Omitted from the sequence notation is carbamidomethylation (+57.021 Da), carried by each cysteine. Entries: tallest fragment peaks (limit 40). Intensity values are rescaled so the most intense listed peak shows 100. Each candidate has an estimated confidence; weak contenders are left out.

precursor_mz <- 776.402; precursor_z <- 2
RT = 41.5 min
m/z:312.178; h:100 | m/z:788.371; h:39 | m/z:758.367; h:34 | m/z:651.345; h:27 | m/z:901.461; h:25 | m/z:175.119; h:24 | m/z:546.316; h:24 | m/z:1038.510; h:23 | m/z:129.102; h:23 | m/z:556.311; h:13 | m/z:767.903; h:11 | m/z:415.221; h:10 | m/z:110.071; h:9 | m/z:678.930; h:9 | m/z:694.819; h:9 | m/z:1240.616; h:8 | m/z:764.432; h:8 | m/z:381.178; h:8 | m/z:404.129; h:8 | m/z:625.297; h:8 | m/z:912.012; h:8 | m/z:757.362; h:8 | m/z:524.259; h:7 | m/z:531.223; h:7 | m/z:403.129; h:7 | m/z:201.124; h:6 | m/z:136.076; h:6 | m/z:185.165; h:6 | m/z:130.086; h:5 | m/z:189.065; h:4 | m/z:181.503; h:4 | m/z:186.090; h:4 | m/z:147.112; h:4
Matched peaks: 175.12: y1 +R; 312.18: y2 +H; 524.26: y4 +PN[Deamidated]; 625.30: y5 +T; 788.37: y6 +Y; 901.46: y7 +L; 1038.51: y8 +H; 415.22: b4; 651.35: b6 +VH; 764.43: b7 +L; 1240.62: b11; 185.17: a2; 201.12: int. LS; 110.07: immonium H; 136.08: immonium Y
Top hit: VLSDVHLYTPN[Deamidated]HR
How sure: 99%
PTMs: deamidation on N11; Molecular formula: C69H106N20O21; Monoisotopic mass: 1550.7841 Da; Intensity explained: 62%; Bond coverage: 8 of 12; Source protein: Methyltransferase-like protein 22 (METTL22, Q9BUU2); Protein's organism: Homo sapiens; Order not fixed by the main ion series: V1-D4, P10-N11

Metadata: Species of origin: Homo sapiens. The spectra were recorded with HCD fragmentation.